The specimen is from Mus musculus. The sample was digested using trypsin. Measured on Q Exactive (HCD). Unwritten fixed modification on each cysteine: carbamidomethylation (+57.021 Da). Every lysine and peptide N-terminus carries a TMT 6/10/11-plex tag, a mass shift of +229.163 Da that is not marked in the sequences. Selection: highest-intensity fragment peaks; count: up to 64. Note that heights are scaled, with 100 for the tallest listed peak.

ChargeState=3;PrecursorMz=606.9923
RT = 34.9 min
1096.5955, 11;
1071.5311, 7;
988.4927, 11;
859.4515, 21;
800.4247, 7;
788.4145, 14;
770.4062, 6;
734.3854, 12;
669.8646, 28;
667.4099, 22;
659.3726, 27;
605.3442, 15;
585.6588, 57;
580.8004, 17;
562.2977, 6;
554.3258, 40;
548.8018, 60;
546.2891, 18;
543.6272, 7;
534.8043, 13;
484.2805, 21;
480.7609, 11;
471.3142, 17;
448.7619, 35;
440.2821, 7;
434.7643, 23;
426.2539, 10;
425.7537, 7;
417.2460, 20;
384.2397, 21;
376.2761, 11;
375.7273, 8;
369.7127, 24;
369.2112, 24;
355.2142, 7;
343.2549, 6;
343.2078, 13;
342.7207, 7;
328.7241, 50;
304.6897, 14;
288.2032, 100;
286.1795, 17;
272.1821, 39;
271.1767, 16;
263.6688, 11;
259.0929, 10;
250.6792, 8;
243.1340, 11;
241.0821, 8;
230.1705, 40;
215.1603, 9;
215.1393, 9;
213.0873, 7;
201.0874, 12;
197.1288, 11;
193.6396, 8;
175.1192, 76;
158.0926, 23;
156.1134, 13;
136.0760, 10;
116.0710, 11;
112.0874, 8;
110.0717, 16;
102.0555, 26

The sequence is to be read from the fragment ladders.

Precursor record: m/z 606.9923 | charge 3+ | neutral mass 1817.955 Da.

y ladder as read from the C-terminus, with water plus a proton (19.018) as the base:
y1 175.1192: +156.1014 = R
y2 288.2032: +113.0840 = L/I
y3 417.2460: +129.0428 = E
y4 546.2891: +129.0431 = E
y5 659.3726: +113.0835 = L/I
y6 788.4145: +129.0419 = E
y7 859.4515: +71.0370 = A
y8 988.4927: +129.0412 = tentatively E
Last y ion to whole peptide (MH+): 830.47 = a gap, left open

These singly charged ions give only part of the sequence: (830.47 Da)(129.0412 Da)AELEELR. Any L could be I.

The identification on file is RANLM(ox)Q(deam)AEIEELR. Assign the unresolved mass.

(tmt)-RANLM(ox) weighs 830.464, for the gap of 830.47.
Q(deam) weighs 129.043, for the gap of 129.0412.
Total: 1817.951 Da calculated, 1817.955 Da from the precursor.

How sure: firm
Labelled peaks: y2 at 288.2032; y1 at 175.1192; precursor-CH4SO+++ at 585.6588; whole tag at 230.1705; b3-NH3 at 554.3258; y5 at 659.3726; imm. E at 102.0555; y1-NH3 at 158.0926; b4-NH3 at 667.4099; y7 at 859.4515; y3 at 417.2460; y4 at 546.2891; b3++ at 286.1795; b8++ at 580.8004; y2-NH3 at 271.1767; y6 at 788.4145; y8 at 988.4927; b8-CH4SO at 1096.5955; b6++ at 480.7609; imm. R-NH3 at 112.0874; b1++ at 193.6396; b2-NH3 at 440.2821; b4++ at 342.7207; y9-CH4SO at 1071.5311; y6-H2O at 770.4062